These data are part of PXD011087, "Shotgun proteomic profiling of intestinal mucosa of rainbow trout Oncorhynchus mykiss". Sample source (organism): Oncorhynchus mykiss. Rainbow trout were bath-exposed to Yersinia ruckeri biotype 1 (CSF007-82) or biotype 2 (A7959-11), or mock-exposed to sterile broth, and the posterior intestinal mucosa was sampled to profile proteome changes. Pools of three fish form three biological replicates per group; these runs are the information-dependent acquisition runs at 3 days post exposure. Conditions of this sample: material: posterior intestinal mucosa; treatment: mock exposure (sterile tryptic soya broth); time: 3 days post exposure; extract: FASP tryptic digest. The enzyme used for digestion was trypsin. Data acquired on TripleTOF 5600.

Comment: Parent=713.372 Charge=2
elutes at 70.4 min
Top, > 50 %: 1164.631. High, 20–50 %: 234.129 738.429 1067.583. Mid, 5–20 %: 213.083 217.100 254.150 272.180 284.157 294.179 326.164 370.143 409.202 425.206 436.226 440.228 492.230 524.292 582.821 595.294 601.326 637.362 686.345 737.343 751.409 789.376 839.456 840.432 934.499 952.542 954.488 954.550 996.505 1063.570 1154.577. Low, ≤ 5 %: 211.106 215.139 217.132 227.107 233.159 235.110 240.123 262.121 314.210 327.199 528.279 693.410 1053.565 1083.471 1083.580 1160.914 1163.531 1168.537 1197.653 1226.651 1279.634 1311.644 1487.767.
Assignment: NFPDLTTIVYSR
Conf.: 99%
Formula: C65H100N16O20
Cleavages seen: 8 of 11
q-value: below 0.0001
Peak assignments: {"y3": 425.206, "y4": 524.292, "y5": 637.362, "y6": 738.429, "y7": 839.456, "y8": 952.542, "y9": 1067.583, "y10": 1164.631, "y10(2+)": 582.821, "b2": 262.121, "b7": 789.376, "int LT": 215.139, "int TIV": 314.210}